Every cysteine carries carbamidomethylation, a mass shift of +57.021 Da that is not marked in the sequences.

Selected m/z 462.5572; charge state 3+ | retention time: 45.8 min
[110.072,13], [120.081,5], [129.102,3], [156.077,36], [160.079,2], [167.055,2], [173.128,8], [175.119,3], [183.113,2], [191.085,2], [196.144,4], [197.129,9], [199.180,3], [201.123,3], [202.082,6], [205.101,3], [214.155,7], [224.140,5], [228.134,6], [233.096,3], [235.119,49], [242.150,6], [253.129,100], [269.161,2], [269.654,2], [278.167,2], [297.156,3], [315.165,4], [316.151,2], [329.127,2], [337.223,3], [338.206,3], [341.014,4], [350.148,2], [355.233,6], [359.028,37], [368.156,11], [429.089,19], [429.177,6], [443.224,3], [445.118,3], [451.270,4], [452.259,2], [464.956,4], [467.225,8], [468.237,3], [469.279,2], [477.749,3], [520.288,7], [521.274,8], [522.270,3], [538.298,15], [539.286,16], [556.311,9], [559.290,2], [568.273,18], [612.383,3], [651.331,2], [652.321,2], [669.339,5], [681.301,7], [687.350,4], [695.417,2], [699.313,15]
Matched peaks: 156.08 (y1), 253.13 (y2), 368.16 (y3), 467.23 (y4), 568.27 (y5), 699.31 (y6), 242.15 (b2), 355.23 (b3), 469.28 (b4), 556.31 (b5), 687.35 (b6), 235.12 (y2-18), 350.15 (y3-18), 681.30 (y6-18), 224.14 (b2-18), 337.22 (b3-18), 338.21 (b3-17), 451.27 (b4-18), 538.30 (b5-18), 539.29 (b5-17), 669.34 (b6-18), 214.16 (a2), 173.13 (TV-28 internal), 183.11 (TV-18 internal), 201.12 (TV internal), 202.08 (NS internal), 205.10 (MT-28 internal), 228.13 (LN internal), 233.10 (MT internal), 297.16 (LNS-18 internal), 315.17 (LNS internal), 316.15 (TVD internal), 110.07 (imm H)
ID: QLLNSMMTVDPH
Estimated probability: 99%
PTMs: none; Molecular formula: C58H96N16O19S2; Backbone bonds with an ion: 10 of 11; Precursor neutral mass: 1384.650 Da; Stretches of unproven order: Q1-L2

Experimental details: Taxon: Homo sapiens. Peptides were fragmented with HCD.